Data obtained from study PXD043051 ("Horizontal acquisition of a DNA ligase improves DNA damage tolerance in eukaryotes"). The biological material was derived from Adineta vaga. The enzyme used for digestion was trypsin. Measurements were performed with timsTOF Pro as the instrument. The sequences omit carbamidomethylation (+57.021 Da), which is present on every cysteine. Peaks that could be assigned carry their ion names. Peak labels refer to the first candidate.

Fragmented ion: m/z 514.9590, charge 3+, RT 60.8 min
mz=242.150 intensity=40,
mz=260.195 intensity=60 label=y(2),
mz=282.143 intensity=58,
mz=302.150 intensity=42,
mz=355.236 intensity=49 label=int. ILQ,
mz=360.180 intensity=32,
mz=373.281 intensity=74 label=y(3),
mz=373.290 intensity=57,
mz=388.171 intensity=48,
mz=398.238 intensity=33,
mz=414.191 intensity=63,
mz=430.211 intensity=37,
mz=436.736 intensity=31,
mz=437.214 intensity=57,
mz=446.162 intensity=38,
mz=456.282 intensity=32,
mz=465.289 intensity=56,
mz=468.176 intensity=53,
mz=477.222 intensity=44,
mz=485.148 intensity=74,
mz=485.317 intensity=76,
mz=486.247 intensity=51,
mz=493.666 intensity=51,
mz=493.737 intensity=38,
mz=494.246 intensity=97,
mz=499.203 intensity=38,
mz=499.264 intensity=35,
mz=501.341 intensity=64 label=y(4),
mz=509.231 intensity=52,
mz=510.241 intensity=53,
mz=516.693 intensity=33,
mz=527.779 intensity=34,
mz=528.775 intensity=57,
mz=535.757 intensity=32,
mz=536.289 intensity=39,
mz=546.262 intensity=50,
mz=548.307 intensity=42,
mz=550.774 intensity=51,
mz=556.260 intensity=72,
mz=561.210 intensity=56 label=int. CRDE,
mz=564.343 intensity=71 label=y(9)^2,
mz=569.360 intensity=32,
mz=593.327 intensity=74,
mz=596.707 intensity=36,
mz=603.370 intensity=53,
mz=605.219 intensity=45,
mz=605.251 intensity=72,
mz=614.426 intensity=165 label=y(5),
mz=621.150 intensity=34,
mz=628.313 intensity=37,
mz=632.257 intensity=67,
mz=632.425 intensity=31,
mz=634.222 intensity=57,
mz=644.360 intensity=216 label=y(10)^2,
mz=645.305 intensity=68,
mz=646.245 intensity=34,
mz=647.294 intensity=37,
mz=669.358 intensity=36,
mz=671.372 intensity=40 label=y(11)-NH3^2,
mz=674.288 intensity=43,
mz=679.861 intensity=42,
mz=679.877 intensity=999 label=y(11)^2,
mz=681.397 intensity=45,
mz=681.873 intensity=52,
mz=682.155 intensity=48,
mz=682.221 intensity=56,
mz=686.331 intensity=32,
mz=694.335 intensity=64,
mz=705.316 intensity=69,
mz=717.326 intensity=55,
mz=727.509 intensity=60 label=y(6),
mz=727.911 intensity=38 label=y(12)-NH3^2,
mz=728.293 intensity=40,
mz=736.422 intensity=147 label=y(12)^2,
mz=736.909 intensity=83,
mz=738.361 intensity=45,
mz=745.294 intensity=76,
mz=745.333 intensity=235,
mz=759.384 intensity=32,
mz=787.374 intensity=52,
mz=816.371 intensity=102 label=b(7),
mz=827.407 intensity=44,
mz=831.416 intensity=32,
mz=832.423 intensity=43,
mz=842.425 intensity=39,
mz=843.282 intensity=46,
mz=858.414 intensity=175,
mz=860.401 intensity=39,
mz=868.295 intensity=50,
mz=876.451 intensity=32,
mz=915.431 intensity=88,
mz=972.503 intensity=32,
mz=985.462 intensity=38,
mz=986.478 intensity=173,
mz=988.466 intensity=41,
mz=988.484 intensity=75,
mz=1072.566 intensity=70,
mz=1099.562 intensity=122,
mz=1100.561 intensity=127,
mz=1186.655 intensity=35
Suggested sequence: ALACRDEILQLIK (very high)
Modified residues: only the fixed ones
Chemical formula: C67H119N19O20S
Cleavages seen: 9 of 12
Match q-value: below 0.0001